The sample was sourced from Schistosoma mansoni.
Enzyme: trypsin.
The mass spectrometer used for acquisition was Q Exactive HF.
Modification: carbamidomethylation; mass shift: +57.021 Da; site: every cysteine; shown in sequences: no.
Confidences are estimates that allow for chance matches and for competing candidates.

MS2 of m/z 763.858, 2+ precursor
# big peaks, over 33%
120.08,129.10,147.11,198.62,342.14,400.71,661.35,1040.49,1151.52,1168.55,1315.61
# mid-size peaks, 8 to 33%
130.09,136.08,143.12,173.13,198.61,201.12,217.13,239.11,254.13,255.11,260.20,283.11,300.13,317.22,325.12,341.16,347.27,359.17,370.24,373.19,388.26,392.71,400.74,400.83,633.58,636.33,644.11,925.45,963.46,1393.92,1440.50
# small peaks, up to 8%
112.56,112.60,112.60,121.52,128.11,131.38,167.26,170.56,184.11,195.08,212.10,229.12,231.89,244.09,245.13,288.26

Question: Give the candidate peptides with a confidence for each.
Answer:
1) NPFQDYTTGDQLK (very high)

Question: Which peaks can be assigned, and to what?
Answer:
mz,ion
120.08,imm. F
129.10,y1-18
130.09,y1-17
136.08,imm. Y
147.11,y1
184.11,a2
195.08,b2-17
212.10,b2
217.13,internal-PF-28
244.09,internal-QD
245.13,internal-PF
260.20,y2
341.16,b3-18
342.14,b3-17
359.17,b3
370.24,y3-18
373.19,y7-17^2+
388.26,y3
661.35,y6
925.45,y8
1040.49,y9
1151.52,y10-17
1168.55,y10
1315.61,y11